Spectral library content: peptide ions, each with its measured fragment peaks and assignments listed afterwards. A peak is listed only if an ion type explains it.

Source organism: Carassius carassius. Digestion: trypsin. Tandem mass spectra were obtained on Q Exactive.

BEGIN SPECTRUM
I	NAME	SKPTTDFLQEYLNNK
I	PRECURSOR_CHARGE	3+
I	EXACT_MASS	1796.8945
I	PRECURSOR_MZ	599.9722
258.107 ... 12 int QE
261.156 ... 20 y2
375.198 ... 50 y3
415.182 ... 28 int PTTD
488.283 ... 21 y4
651.344 ... 68 y5
777.380 ... 72 b7
780.389 ... 63 y6
890.456 ... 26 b8
891.429 ... 100 y7-NH3
908.437 ... 36 y7
END SPECTRUM
Confidence in the match: near certain

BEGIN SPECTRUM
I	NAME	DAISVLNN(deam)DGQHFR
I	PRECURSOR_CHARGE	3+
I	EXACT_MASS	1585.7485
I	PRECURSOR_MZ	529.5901
159.077 ... 17 a2
159.113 ... 45 int SV-CO
175.119 ... 15 y1
183.113 ... 10 int IS-H2O
187.071 ... 14 b2
187.107 ... 15 int SV
201.123 ... 8 int IS
322.190 ... 17 y2
369.176 ... 15 b4-H2O
437.698 ... 14 y7²⁺
459.252 ... 16 y3
494.709 ... 26 y8²⁺
551.263 ... 17 y9²⁺
644.327 ... 83 y5
759.345 ... 19 y6
874.376 ... 100 y7
988.416 ... 57 y8
END SPECTRUM
Confidence in the match: near certain

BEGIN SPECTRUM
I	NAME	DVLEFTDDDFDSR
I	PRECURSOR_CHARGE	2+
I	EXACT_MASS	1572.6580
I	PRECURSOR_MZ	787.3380
187.108 ... 32 a2
215.103 ... 38 b2
215.139 ... 6 int LE-CO
243.134 ... 28 int LE
262.151 ... 27 y2
328.186 ... 15 b3
390.203 ... 7 int LEF
524.247 ... 12 y4
639.272 ... 11 y5
869.324 ... 36 y7
970.373 ... 61 y8
1117.448 ... 100 y9
1246.477 ... 43 y10
END SPECTRUM
Confidence in the match: near certain